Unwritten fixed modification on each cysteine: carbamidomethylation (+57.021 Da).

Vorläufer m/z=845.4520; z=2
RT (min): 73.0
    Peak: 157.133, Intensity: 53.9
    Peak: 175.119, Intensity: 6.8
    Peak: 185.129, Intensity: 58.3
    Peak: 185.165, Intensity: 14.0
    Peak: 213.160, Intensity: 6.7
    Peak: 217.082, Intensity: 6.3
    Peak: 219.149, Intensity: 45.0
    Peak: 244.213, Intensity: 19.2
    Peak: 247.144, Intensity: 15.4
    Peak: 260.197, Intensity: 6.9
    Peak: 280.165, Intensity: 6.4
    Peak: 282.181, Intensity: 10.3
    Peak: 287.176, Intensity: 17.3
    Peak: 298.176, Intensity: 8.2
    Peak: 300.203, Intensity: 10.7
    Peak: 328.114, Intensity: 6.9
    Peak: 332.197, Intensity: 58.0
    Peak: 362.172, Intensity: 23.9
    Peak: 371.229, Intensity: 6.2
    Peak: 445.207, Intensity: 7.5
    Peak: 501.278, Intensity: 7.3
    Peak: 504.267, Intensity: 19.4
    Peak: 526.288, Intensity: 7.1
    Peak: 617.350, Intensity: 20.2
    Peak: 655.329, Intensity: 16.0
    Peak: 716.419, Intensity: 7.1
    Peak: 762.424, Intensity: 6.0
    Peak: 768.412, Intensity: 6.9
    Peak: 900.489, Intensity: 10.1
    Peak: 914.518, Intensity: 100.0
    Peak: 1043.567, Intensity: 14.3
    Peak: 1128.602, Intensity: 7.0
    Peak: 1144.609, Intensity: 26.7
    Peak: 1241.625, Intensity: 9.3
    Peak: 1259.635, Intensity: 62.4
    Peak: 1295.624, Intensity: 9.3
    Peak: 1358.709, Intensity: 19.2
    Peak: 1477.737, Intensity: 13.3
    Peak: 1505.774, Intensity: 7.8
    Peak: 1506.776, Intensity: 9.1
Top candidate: AIFVDTEPTVIDEIK
Assignment confidence: 99%
Chemical formula: C77H124N16O26; Mass error: +1.3 ppm; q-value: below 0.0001; Organism: Entamoeba histolytica; Precursor neutral mass: 1688.889 Da
Peak labels: a2 at 157.133, b2 at 185.129, VI-CO internal at 185.165, VI internal at 213.160, DT internal at 217.082, FV-CO internal at 219.149, FV internal at 247.144, y2 at 260.197, PTV-H2O internal at 280.165, PTV internal at 298.176, b3 at 332.197, FVD internal at 362.172, y3-H2O at 371.229, y4 at 504.267, PTVID internal at 526.288, y5 at 617.350, PTVIDE internal at 655.329, y6 at 716.419, y8 at 914.518, y9 at 1043.567, y10 at 1144.609, y11-H2O at 1241.625, y11 at 1259.635, y12 at 1358.709, y13 at 1505.774, y13 13C at 1506.776

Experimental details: The sample derives from Entamoeba histolytica HM-1:IMSS. DSP crosslinking, anti-HA agarose immunoprecipitation, HA-peptide elution; SP3 cleanup, reduction/alkylation, on-bead trypsin digestion; nanoLC C18 reverse-phase, Orbitrap Fusion Lumos DDA with HCD; Mascot/Scaffold search. Proteolysis was carried out with trypsin. MS/MS acquired on Orbitrap Fusion Lumos.